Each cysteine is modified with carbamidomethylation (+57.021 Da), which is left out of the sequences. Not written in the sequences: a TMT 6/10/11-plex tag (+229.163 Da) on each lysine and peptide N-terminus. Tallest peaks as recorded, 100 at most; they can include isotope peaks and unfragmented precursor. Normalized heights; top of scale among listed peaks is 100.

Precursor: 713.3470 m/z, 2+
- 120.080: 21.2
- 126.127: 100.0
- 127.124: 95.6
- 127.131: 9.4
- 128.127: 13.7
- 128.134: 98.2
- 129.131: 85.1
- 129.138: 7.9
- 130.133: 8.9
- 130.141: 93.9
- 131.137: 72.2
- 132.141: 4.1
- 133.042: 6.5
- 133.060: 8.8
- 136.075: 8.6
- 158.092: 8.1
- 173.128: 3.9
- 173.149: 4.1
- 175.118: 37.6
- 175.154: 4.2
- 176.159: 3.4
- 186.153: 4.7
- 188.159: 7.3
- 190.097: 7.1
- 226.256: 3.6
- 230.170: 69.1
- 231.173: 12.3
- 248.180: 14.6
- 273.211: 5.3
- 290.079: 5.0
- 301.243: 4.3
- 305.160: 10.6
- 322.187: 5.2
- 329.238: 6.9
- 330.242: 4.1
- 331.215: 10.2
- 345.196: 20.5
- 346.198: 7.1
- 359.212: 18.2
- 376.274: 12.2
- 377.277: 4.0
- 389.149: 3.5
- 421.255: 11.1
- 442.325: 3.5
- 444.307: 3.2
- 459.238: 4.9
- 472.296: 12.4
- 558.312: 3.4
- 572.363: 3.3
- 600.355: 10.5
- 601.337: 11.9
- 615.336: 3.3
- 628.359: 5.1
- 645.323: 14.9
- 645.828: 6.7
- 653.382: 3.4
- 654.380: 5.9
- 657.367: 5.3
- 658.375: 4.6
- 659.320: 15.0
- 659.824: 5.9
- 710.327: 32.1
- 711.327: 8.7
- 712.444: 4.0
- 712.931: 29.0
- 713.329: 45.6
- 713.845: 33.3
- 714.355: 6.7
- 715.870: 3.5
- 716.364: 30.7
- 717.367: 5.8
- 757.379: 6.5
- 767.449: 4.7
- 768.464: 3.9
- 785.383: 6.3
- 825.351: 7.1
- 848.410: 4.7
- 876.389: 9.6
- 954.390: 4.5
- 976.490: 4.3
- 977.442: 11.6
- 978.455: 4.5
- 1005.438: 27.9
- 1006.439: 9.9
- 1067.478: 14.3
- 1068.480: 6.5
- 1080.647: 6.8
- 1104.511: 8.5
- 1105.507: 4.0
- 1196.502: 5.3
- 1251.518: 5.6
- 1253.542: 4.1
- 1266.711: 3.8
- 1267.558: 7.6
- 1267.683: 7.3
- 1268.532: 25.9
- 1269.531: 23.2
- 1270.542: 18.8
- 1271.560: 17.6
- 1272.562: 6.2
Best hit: ELEDCEVFR
Assignment confidence: near certain, 99%
Formula: C58[13C]4H97N14[15N]O21S
Backbone bonds with an ion: 8 of 8
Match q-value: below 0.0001
Residues whose order the peaks leave open: none
Peak identities: reporter = 126.127, reporter = 128.134, reporter = 127.124, reporter = 130.141, reporter = 129.131, reporter = 131.137, cleaved tag = 230.170, y1 = 175.118, y5 = 710.327, b4 = 716.364, b6 = 1005.438, Imm-F = 120.080, b1 = 359.212, y8 = 1067.478, reporter = 128.127, b2 = 472.296, cleaved tag isotope = 231.173, b3 = 601.337, a6 = 977.442, y3 = 421.255, y2-NH3 = 305.160, a1 = 331.215, b6 isotope = 1006.439, b5 = 876.389, reporter = 127.131, reporter = 130.133, y5 isotope = 711.327, b7 = 1104.511, y1-NH3 = 158.092, reporter = 129.138, y6 = 825.351, y8 isotope = 1068.480, Imm-C(cam) = 133.042, b4 isotope = 717.367, y2 = 322.187, y7 = 954.390, reporter isotope = 132.141, b7 isotope = 1105.507, int CEV = 389.149

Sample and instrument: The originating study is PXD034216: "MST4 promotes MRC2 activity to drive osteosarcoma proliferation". Biological source: Homo sapiens. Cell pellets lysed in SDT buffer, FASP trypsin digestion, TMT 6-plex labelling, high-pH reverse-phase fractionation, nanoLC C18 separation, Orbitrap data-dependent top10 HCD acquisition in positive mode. Experimental condition: strain: SaOS-2; material: osteosarcoma cells; tmt mix: MST4 overexpression and empty vector control, three replicates each. The peptides come from proteins digested with trypsin. Precursors were fragmented using HCD; instrument: Orbitrap Fusion.